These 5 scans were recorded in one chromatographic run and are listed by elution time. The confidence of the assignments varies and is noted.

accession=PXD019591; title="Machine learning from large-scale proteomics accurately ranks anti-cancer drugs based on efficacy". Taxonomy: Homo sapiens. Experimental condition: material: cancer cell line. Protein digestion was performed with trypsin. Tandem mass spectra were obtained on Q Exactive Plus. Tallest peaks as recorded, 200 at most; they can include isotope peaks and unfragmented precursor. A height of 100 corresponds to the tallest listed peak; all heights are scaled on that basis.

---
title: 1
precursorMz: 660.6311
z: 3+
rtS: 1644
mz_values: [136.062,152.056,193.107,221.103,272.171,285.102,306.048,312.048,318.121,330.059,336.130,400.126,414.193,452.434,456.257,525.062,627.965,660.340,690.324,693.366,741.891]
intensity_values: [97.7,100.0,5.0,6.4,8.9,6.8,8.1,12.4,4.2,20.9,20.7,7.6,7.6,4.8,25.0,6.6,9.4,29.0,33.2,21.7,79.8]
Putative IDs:
* HM[Oxidation]DPPPAPVQDRS[Phospho]PSPR: likely, 80%
* HM[Oxidation]DPPPAPVQDRSPS[Phospho]PR: long shot, 5%
Same sequence; the site is what is uncertain.
Explained peaks, assuming the first: 741.891 [y14-H3PO4++], 456.257 [y4], 693.366 [y13-H3PO4++], 336.130 [b3-CH4SO], 627.965 [prec-H3PO4+++], 272.171 [y2], 400.126 [b3], 285.102 [b2], 221.103 [b2-CH4SO]

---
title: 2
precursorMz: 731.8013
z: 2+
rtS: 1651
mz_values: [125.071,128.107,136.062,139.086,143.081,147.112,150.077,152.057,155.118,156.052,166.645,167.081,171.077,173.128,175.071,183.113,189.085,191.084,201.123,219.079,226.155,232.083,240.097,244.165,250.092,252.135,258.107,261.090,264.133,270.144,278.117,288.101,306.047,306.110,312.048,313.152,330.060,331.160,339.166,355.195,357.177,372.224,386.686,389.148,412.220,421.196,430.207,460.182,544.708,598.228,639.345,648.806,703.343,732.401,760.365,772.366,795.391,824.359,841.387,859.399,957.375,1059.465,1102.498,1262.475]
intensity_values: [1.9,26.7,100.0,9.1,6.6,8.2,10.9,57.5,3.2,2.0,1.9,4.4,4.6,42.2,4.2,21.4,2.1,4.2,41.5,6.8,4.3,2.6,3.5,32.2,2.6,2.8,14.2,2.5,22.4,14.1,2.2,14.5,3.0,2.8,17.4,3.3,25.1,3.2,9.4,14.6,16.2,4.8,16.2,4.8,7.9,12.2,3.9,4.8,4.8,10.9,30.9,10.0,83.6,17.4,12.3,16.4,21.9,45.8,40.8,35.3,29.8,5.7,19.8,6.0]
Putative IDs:
* VTSSMSS[Phospho]PSM[Oxidation]QPK: near certain, 98%
Modifications: phosphorylation on S7 and oxidation on M10
Molecular formula: C55H96N15O25PS2
Calculated mass: 1461.5881 Da
Explained peaks: 703.343 [y6], 173.128 [a2], 201.123 [b2], 859.399 [y8-H3PO4], 244.165 [y2], 639.345 [y6-CH4SO], 957.375 [y8], 183.113 [b2-H2O], 772.366 [y7-H3PO4], 357.177 [b4-H2O], 386.686 [y7-H3PO4++], 355.195 [y3-NH3], 288.101 [SSM-H2O internal], 270.144 [b3-H2O], 147.112 [y1], 1262.475 [y11], 544.708 [y9++], 372.224 [y3], 460.182 [PSM[Oxidation]Q internal], 226.155 [y2-H2O], 430.207 [y8-H3PO4++], 306.110 [SSM internal]

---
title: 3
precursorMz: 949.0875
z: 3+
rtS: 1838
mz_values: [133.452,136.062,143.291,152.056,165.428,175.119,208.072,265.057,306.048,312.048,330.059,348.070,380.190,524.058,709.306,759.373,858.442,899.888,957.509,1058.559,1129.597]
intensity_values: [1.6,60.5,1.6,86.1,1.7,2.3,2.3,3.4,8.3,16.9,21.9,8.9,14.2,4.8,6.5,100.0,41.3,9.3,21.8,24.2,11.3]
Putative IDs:
* S[Phospho]PSPGPNHTSNSSNASNATVVPQNSSAR: likely, 65%
* SPS[Phospho]PGPNHTSNSSNASNATVVPQNSSAR: long shot, 15%
Same sequence; the site is what is uncertain.
Explained peaks, assuming the first: 759.373 [y7], 858.442 [y8], 1058.559 [y10], 957.509 [y9], 380.190 [y7++], 1129.597 [y11], 709.306 [b15-H3PO4++], 265.057 [b2], 175.119 [y1]

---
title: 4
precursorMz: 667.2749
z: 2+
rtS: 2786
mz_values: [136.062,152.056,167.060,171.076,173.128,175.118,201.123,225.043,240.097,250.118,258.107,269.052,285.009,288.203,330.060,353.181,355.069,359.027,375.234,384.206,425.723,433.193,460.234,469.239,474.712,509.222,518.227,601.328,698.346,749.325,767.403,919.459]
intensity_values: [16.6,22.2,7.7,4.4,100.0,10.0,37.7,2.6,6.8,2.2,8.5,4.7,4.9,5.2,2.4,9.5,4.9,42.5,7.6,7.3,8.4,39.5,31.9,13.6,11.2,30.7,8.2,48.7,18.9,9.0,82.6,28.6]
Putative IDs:
* SIST[Phospho]PS[Phospho]PESLR: very likely, 90%
* SIS[Phospho]TPS[Phospho]PESLR: long shot, 5%
Same sequence; the site is what is uncertain.
Modifications: phosphorylation on T4 and phosphorylation on S6
Molecular formula: C49H86N14O25P2
Calculated mass: 1332.5364 Da
Explained peaks, assuming the first: 173.128 [a2], 767.403 [y7-H3PO4], 601.328 [y5], 433.193 [y7++], 201.123 [b2], 474.712 [y8-H3PO4++], 175.118 [y1], 518.227 [y9-H3PO4++], 375.234 [y3], 384.206 [y7-H3PO4++], 288.203 [y2], 269.052 [ST[Phospho] internal]

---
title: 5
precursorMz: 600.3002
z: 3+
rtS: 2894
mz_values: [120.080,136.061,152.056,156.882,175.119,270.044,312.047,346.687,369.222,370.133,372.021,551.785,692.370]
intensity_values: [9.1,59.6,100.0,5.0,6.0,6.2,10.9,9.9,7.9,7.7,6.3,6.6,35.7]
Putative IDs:
* S[Phospho]PSPPLPTHIPPEPPR: long shot, 30%
* SPS[Phospho]PPLPTHIPPEPPR: long shot, 30%
Same sequence; the site is what is uncertain.
Explained peaks, assuming the first: 692.370 [y6], 346.687 [y6++], 369.222 [y3], 175.119 [y1]